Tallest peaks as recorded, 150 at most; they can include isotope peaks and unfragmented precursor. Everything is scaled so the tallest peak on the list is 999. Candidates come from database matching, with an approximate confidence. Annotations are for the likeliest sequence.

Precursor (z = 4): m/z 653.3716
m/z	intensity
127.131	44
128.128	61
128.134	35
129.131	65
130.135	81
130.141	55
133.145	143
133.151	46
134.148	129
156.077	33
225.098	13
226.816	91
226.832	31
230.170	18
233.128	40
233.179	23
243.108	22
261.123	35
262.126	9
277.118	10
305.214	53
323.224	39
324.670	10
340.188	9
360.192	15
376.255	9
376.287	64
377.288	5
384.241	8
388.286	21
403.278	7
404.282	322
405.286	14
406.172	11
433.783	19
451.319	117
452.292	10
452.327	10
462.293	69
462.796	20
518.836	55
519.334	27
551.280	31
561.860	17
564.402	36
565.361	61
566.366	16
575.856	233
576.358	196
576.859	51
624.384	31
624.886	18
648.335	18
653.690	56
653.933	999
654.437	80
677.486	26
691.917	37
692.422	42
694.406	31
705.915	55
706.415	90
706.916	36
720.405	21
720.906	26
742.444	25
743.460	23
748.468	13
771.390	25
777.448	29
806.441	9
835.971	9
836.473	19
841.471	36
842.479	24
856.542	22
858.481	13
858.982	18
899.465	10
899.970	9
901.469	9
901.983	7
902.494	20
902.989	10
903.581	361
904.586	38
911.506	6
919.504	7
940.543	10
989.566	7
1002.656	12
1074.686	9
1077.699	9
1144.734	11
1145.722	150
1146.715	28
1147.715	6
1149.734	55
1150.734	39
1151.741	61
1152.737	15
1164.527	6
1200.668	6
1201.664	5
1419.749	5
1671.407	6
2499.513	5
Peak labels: 451.319 = y1 +K(+304.21), 565.361 = y2 +N, 694.406 = y3 +E, 841.471 = y4 +F, 940.543 = y5 +V, 1200.668 = y7 +PY, 433.783 = b2 2+ +(+304.21)-EK(+304.21), 462.293 = b3 2+ +G, 518.836 = b4 2+ +I, 575.856 = b5 2+ +N, 624.384 = b6 2+ +P, 705.915 = b7 2+ +Y, 835.971 = b9 2+ +PY, 360.192 = int(PYV), 305.214 = cleaved tag, 127.131 = tag reporter, 128.128 = tag reporter, 128.134 = tag reporter, 129.131 = tag reporter, 130.135 = tag reporter, 130.141 = tag reporter, 133.145 = tag reporter, 133.151 = tag reporter, 134.148 = tag reporter, 452.327 = y1 isotope, 462.796 = b3 2+ isotope, 519.334 = b4 2+ isotope, 566.366 = y2 isotope, 576.358 = b5 2+ isotope, 576.859 = b5 2+ 2nd isotope, 624.886 = b6 2+ isotope, 706.415 = b7 2+ isotope, 706.916 = b7 2+ 2nd isotope, 842.479 = y4 isotope, 1201.664 = y7 isotope
Putative peptide: (+304.21)-EK(+304.21)GINPYPYVFENK(+304.21)
Match confidence: confident, 99%
Also possible: none found
PTMs: a TMTpro tag on the N-terminus, a TMTpro tag on K2 and a TMTpro tag on K14
Chemical formula: C104[13C]21H191N21[15N]6O32
Calculated monoisotopic mass: 2609.4675 Da
Cleavages seen: 11 of 13
Protein match: Lysine--tRNA ligase (lysS, Q6MKP9)
Position in protein: 33-46
Residues the ladder does not order: E1-K2, P8-Y9

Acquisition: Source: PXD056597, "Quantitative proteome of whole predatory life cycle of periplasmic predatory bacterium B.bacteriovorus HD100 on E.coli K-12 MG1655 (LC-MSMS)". The sample was taken from Bdellovibrio bacteriovorus HD100. Sample conditions: strain: HD100 and K-12 MG1655; material: cell pellet; genotype: wild type; medium: Ca/HEPES buffer. The digesting enzyme was trypsin. For these measurements the instrument was Orbitrap Fusion Lumos.